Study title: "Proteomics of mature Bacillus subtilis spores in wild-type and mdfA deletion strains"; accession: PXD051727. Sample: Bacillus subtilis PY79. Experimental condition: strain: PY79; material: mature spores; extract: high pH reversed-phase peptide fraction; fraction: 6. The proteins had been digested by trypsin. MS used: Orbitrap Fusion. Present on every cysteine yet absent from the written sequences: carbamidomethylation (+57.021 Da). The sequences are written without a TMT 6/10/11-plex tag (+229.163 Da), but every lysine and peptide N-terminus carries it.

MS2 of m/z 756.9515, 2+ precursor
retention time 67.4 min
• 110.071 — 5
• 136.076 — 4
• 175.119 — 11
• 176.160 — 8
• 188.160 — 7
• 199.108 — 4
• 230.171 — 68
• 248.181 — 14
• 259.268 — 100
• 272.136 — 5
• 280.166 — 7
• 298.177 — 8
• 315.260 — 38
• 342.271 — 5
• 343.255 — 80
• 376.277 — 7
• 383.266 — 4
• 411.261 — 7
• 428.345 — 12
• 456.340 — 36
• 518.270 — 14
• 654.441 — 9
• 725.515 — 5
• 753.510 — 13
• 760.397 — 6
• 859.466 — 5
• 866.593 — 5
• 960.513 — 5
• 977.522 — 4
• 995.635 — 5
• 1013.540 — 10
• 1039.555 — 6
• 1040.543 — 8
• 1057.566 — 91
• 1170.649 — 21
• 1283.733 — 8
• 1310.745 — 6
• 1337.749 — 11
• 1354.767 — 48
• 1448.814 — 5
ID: LIPTVIEQTNR (confidence 0.99)
Modified residues: only the fixed ones
Chemical formula: C64[13C]4H118N17[15N]O20
Intensity explained: 66%
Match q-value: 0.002
Precursor neutral mass: 1511.888 Da
What each peak is: y1 at 175.119; PT internal at 199.108; whole tag at 230.171; y2-NH3 at 272.136; PTV-H2O internal at 280.166; PTV internal at 298.177; a1 at 315.260; b1 at 343.255; IPTV internal at 411.261; a2 at 428.345; b2 at 456.340; y4 at 518.270; b4 at 654.441; a5 at 725.515; b5 at 753.510; y6 at 760.397; y7 at 859.466; b6 at 866.593; y8 at 960.513; b7 at 995.635; y9-H2O at 1039.555; y9-NH3 at 1040.543; y9 at 1057.566; y10 at 1170.649